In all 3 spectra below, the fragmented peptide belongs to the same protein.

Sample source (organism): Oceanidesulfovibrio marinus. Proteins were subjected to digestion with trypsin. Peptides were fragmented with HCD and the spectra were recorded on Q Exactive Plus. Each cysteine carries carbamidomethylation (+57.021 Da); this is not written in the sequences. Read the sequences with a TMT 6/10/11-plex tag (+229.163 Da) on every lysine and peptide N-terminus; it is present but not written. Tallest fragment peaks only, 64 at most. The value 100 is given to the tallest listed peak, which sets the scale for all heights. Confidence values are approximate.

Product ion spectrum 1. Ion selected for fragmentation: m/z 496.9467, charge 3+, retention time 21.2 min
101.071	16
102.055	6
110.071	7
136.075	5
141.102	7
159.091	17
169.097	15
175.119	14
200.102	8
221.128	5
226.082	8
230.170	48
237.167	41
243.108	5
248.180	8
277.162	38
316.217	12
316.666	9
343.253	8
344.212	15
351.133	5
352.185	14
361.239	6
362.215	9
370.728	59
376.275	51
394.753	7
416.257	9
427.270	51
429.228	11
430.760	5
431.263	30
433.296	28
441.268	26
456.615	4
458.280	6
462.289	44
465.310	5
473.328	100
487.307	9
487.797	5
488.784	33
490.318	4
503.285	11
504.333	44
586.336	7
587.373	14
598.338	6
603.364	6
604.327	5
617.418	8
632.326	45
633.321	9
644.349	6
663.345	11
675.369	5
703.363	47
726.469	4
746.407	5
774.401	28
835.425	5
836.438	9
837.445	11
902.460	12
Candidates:
* LCEAAQNPK [99%]
Fragment ions: imm Q at 101.071, imm E at 102.055, intact tag at 230.170, y2 2+ at 237.167, b1 at 343.253, y1 at 376.275, y2 at 473.328, b2 at 503.285, y3 at 587.373, a3 at 604.327, b3 at 632.326, a4 at 675.369, b4 at 703.363, a5 at 746.407, b5 at 774.401, b6 at 902.460

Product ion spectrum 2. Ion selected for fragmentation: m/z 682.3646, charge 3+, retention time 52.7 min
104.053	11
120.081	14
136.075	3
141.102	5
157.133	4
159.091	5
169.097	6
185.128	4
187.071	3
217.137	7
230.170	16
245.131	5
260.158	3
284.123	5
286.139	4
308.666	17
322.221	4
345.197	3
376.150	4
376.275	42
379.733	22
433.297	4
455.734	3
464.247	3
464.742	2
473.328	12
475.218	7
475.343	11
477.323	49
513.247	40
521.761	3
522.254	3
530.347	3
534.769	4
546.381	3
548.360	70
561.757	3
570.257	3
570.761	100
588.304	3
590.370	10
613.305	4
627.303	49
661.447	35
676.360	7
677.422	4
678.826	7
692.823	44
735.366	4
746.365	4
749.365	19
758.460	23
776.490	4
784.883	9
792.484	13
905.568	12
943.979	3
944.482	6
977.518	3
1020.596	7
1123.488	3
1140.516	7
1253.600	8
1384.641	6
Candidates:
* DRDFFDDLMLATK [99%]
Fragment ions: imm M at 104.053, imm F at 120.081, internal LA-CO at 157.133, internal LA at 185.128, internal LM-CO at 217.137, intact tag at 230.170, internal LM at 245.131, b3 2+ at 308.666, y4-H2O 2+ at 322.221, b1 at 345.197, y1 at 376.275, b5 2+ at 455.734, y2 at 477.323, b6 2+ at 513.247, y3-H2O at 530.347, y3 at 548.360, b7-H2O 2+ at 561.757, b7 2+ at 570.761, b8 2+ at 627.303, y4 at 661.447, precursor-H2O 3+ at 676.360, b9 2+ at 692.823, b4-NH3 at 746.365, b10 2+ at 749.365, b11 2+ at 784.883, y5 at 792.484, y6 at 905.568, y7 at 1020.596, b7-NH3 at 1123.488, b7 at 1140.516, b8 at 1253.600, b9 at 1384.641

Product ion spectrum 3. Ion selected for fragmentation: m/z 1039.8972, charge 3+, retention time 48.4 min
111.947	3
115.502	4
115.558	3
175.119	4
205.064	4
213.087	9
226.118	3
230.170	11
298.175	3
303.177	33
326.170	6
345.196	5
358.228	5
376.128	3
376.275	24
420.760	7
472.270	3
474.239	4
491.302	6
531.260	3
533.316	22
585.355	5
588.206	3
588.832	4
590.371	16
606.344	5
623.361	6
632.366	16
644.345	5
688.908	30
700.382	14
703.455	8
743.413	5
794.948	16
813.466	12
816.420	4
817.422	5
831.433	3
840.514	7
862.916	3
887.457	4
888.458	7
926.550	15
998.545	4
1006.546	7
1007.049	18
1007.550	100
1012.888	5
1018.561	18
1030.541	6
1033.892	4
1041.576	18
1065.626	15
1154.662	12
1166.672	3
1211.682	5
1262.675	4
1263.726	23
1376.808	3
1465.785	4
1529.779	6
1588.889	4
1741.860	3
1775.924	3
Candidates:
* QNIDIIDLGM[Oxidation]GNPDLPTPQHIVDK [99%]
Fragment ions: internal GM[Oxidation] at 205.064, internal PD at 213.087, internal PQ at 226.118, intact tag at 230.170, internal PDL at 326.170, b1 at 358.228, internal GM[Oxidation]GN at 376.128, y1 at 376.275, y5 2+ at 420.760, b2 at 472.270, y2 at 491.302, y7 2+ at 533.316, b3 at 585.355, y3 at 590.371, y9-H2O 2+ at 623.361, y9 2+ at 632.366, y10 2+ at 688.908, b4 at 700.382, y4 at 703.455, y12 2+ at 794.948, b5 at 813.466, y5 at 840.514, b6 at 926.550, precursor-CH4SO 3+ at 1018.561, y17-NH3 2+ at 1030.541, precursor-H2O 3+ at 1033.892, b7 at 1041.576, y7 at 1065.626, b8 at 1154.662, y8 at 1166.672, b9 at 1211.682, y9 at 1263.726, y10 at 1376.808, b12-CH4SO at 1465.785, b12 at 1529.779, y12 at 1588.889, b14 at 1741.860
Looks chimeric with: DEGIVSM[Oxidation]LVAPLSTDQR, 2+, precursor 1038.55. Ions: y1 at 175.119, y2 at 303.177, b2 at 474.239, b3 at 531.260, b4 at 644.345, b5 at 743.413, y7 at 816.420, y8 at 887.457

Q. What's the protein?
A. Aminotransferase (DQK91_00465, A0A6P1ZKY0).

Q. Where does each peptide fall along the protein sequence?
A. QNIDIIDLGMGNPDLPTPQHIVDK (30-53), LCEAAQNPK (54-62), DRDFFDDLMLATK (150-162).

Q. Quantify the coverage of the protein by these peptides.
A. They cover 46 of 398 residues (12%).